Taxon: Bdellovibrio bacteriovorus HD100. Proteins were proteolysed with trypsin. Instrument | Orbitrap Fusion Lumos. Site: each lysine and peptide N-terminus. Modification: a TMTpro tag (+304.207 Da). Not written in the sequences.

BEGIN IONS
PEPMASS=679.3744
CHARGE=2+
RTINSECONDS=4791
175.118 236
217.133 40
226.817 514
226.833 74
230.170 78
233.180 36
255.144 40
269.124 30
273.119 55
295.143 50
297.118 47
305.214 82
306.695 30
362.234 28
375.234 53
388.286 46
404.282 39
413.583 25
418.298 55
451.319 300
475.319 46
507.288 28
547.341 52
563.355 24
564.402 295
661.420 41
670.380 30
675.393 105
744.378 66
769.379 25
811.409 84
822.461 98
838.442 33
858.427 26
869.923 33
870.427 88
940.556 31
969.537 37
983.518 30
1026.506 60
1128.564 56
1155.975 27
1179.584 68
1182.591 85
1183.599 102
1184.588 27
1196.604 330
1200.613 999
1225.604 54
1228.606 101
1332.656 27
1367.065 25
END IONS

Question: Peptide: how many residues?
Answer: 8 amino acid residues.

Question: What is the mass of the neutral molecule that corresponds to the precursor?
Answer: M = (m/z − 1.00728) × 2 = 1356.734 Da.

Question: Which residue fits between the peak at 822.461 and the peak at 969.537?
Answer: The gap amounts to 147.076; the matching residue is phenylalanine (F) at residue mass 147.068.

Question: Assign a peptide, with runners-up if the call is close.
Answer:
1. LEQFFVDR, almost certain, 98%

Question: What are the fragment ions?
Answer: 175.12: y1; 273.12: y2-NH3; 305.21: cleaved tag; 418.30: b1; 547.34: b2; 675.39: b3; 811.41: y6; 822.46: b4; 969.54: b5

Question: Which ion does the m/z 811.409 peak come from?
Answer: The annotation at m/z 811.409 is y6, which stands for the last 6 residues (QFFVDR), charge 1+.

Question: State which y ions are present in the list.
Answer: y1 and y6.

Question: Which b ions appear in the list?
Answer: b1, b2, b3, b4 and b5.